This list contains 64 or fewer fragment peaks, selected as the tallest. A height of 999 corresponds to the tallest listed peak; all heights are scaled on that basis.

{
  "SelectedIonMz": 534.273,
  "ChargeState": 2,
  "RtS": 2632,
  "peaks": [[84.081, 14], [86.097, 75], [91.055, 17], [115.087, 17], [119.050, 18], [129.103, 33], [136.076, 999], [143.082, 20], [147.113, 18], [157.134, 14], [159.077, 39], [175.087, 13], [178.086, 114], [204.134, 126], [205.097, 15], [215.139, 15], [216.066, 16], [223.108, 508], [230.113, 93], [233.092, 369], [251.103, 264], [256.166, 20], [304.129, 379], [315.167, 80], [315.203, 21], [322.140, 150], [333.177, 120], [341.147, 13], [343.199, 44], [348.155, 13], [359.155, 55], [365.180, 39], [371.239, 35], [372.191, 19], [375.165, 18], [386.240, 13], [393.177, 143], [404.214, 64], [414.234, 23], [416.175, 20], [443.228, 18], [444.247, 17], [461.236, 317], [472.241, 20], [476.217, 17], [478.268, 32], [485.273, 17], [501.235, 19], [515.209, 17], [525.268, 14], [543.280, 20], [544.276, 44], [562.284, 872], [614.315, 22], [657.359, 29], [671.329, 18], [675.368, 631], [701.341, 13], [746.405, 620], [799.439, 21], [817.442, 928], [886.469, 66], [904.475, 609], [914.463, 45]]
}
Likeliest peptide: YSAAITGAEGK (confidence 99%)
Molecular formula: C46H74N12O17 | Calculated monoisotopic mass: 1066.5295 Da | Matched intensity: 93% | Cleavages seen: 10 of 10 | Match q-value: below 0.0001 | Residues the ladder does not order: none
Assignments: y1 +K (147.113), y2 +G (204.134), y3 +E (333.177), y4 +A (404.214), y5 +G (461.236), y6 +T (562.284), y7 +I (675.368), y8 +A (746.405), y9 +A (817.442), y10 +S (904.475), b2 +YS (251.103), b3 +A (322.140), b4 +A (393.177), y1-H2O (129.103), y3-H2O (315.167), y5-H2O (443.228), y6-H2O (544.276), y7-H2O (657.359), y9-H2O (799.439), y10-H2O (886.469), b2-H2O (233.092), b3-H2O (304.129), b4-H2O (375.165), a2 (223.108), a4 (365.180), p-H2O^2+ (525.268), int AA-CO (115.087), int AA (143.082), int SA (159.077), int IT (215.139), int SAA (230.113), int AAI (256.166), int SAAI (343.199), int TGAE (359.155), immonium K-NH3 (84.081), immonium L/I (86.097), immonium Y (136.076)

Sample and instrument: Origin (species): Salmonella enterica subsp. enterica serovar Typhimurium str. 14028S. Sample details: strain: 14028s (NCTC 12023); genotype: wild type; material: whole cell lysate; treatment: growth temperature 20 °C; medium: LB medium. The protease used was trypsin. Mass spectrometer used: Q Exactive.